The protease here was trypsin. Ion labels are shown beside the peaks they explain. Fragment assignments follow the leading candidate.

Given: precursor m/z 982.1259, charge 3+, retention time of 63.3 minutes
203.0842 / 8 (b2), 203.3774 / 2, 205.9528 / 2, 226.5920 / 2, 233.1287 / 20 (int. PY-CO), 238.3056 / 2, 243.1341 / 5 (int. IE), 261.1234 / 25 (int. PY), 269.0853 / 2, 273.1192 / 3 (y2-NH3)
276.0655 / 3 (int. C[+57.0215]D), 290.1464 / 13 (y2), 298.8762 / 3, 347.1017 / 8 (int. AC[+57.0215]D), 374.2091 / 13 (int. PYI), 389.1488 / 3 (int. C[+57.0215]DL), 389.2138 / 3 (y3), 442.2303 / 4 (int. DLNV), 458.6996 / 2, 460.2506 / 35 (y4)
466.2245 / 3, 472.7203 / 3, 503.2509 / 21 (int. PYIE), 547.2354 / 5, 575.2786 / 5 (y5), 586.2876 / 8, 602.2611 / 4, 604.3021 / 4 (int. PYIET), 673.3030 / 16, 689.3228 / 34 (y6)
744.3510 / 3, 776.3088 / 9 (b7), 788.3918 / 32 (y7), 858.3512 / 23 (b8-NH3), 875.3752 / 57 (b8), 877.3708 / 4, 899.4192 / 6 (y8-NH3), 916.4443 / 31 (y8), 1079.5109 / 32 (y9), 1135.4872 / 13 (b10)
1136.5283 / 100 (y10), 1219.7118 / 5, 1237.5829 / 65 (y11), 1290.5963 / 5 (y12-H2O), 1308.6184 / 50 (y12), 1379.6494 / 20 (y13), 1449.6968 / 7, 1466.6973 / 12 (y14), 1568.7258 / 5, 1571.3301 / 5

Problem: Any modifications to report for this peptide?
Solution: Yes. To be listed: carbamidomethylation on C4.

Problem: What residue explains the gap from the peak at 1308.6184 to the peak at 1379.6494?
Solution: Gap: 71.0310 | Match: alanine (A) | Residue mass: 71.0371

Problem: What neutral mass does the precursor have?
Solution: The value is 2943.356 Da, the product of (m/z − 1.00728) and 3.

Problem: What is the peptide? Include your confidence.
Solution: {"AMAC[+57.0215]DLNVPYIETSAATGYQVNDAVDR": 0.98}